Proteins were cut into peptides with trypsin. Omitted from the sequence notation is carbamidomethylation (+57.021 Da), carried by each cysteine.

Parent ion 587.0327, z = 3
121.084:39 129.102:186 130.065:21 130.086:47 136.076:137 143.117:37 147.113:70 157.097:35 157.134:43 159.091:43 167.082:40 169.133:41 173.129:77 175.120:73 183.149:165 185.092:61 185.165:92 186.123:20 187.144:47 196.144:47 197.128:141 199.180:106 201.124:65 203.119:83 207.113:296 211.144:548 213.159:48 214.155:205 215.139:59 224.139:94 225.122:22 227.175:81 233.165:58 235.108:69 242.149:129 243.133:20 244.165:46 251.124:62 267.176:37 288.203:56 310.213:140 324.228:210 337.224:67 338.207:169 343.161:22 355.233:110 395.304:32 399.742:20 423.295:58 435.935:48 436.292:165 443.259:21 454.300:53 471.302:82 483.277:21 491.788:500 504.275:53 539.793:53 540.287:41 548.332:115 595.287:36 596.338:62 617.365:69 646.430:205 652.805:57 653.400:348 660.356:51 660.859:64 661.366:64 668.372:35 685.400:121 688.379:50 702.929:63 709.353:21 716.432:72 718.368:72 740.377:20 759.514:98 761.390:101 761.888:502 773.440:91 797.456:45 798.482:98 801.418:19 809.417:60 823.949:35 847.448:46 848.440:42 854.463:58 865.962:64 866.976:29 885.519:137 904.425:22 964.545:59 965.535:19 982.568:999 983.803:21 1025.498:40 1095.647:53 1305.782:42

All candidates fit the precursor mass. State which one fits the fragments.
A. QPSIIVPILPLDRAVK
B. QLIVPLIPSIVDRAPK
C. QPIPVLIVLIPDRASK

Select B (QLIVPLIPSIVDRAPK). Looking at matched b and y ions, we get 3 for A, 18 for B and 1 for C.

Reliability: firm
Explained peaks: y(1)-H2O at 129.102, y(1)-NH3 at 130.086, y(1) at 147.113, int. PS-CO at 157.097, int. PS-H2O at 167.082, int. VP-CO at 169.133, int. SI-CO at 173.129, int. PL-CO at 183.149, int. PS at 185.092, int. IV-CO at 185.165, int. VP at 197.128, int. LI-CO at 199.180, int. SI at 201.124, int. PL at 211.144, int. IV at 213.159, a(2) at 214.155, b(2)-H2O at 224.139, b(2)-NH3 at 225.122, int. LI at 227.175, b(2) at 242.149, y(2) at 244.165, int. IVP at 310.213, int. PLI at 324.228, b(3)-H2O at 337.224, b(3)-NH3 at 338.207, b(3) at 355.233, y(7)^2 at 399.742, int. LIVP at 423.295, b(4)-H2O at 436.292, y(8)^2 at 443.259, b(4) at 454.300, y(4) at 471.302, y(9)-NH3^2 at 483.277, y(9)^2 at 491.788, y(10)^2 at 548.332, b(6)-H2O at 646.430, y(12)^2 at 653.400, y(6)-NH3 at 668.372, y(6) at 685.400, y(13)^2 at 702.929, b(7)-H2O at 759.514, y(7) at 798.482, y(8) at 885.519, y(9)-H2O at 964.545, y(9)-NH3 at 965.535, y(9) at 982.568, y(10) at 1095.647, y(12) at 1305.782